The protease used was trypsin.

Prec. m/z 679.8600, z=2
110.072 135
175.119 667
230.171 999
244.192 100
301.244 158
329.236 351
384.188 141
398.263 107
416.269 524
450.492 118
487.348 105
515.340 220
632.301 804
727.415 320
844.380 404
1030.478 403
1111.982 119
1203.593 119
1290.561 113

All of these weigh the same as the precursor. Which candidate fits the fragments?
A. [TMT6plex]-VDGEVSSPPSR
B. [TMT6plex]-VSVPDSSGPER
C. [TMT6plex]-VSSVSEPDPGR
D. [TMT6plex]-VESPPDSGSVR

Best fit: B
Matched b and y ions per candidate: 3 for A, 8 for B, 4 for C and 3 for D.

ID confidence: near certain, 99%
Peak identities:
175.119 → y_1
230.171 → cleaved tag
301.244 → a_1
329.236 → b_1
384.188 → y_3-NH3
398.263 → b_2-H2O
416.269 → b_2
487.348 → a_3
515.340 → b_3
632.301 → y_6
727.415 → b_5
844.380 → y_8
1030.478 → y_10